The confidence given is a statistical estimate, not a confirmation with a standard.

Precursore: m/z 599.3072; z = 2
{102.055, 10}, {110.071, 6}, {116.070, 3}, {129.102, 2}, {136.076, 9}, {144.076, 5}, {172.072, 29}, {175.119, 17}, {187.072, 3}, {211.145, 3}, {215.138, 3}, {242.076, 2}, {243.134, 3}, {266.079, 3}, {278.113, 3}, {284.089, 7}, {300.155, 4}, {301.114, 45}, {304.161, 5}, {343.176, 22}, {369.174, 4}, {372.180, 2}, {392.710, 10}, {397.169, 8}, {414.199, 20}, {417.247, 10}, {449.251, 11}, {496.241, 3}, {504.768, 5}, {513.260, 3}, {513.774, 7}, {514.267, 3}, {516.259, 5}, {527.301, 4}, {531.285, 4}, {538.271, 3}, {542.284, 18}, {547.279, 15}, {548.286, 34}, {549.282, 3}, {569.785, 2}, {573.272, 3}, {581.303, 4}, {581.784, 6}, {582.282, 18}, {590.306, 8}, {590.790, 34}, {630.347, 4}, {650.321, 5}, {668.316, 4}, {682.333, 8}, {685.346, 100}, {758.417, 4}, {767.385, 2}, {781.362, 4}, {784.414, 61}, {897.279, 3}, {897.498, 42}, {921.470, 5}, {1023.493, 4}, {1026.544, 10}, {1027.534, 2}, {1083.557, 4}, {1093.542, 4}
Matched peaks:
175.119 → y1 +R
304.161 → y2 +E
417.247 → y3 +I
548.286 → y4 +M
685.346 → y5 +H
343.176 → y5(2+)
784.414 → y6 +V
392.710 → y6(2+)
897.498 → y7 +L
449.251 → y7(2+)
1026.544 → y8 +E
513.774 → y8(2+)
1083.557 → y9 +G
542.284 → y9(2+)
172.072 → b2 +NG
301.114 → b3 +E
414.199 → b4 +L
650.321 → b6 +VH
781.362 → b7 +M
1023.493 → b9 +IE
668.316 → y5-NH3
767.385 → y6-NH3
504.768 → y8-H2O(2+)
284.089 → b3-NH3
397.169 → b4-NH3
496.241 → b5-NH3
144.076 → a2
590.306 → precursor-H2O(2+)
590.790 → precursor-NH3(2+)
187.072 → internal GE
215.138 → internal EL-CO
243.134 → internal EL
300.155 → internal GEL
102.055 → immonium E
110.071 → immonium H
Peptide: NGELVHMIER
Probability correct: 0.99
Elemental formula: C50H84N16O16S
Error: +2.2 ppm
Explained intensity: 81%
Backbone bonds with an ion: 9 of 9
From protein: Uncharacterized protein (Celly_1600, F0RA80)
Taxon: Cellulophaga lytica
Measured neutral mass: 1196.600 Da

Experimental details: Species listed for the study: Cellulophaga lytica and Pseudosulfitobacter pseudonitzschiae. Experimental condition: material: cells from agar colonies; medium: RMAR agar (1.2% agar). Enzymatic digestion was performed using trypsin. The instrument in this experiment was Orbitrap Exploris 480; ions were fragmented by HCD.